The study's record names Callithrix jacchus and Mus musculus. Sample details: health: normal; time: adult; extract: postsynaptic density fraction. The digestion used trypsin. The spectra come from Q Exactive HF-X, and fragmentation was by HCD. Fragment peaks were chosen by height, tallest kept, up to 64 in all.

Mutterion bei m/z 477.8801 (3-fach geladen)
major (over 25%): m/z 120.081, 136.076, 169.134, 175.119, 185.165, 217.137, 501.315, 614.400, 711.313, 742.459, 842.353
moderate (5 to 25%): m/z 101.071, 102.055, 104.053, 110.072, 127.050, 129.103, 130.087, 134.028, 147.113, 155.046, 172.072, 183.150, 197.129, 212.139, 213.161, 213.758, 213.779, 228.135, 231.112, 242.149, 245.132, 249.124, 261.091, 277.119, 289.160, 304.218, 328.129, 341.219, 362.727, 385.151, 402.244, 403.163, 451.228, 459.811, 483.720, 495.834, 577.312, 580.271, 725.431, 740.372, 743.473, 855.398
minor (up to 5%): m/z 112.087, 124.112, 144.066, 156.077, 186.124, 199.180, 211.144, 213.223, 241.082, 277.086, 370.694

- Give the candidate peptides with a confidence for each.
  GNEFEDYC(cm)LKR [high]

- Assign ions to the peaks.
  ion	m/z
imm E	102.06
imm R-NH3	112.09
imm F	120.08
imm Y	136.08
b2-NH3	155.05
b2	172.07
y1	175.12
y4 2+	289.16
y5 2+	370.69
y7-H2O 2+	483.72
y4	577.31
y5	740.37
y6	855.40
Another precursor seems to contribute: VIQIVINR/2 at m/z 477.81, with b2 213.16, b3 341.22, y3 402.24, y4 501.32, y5 614.40, y6 742.46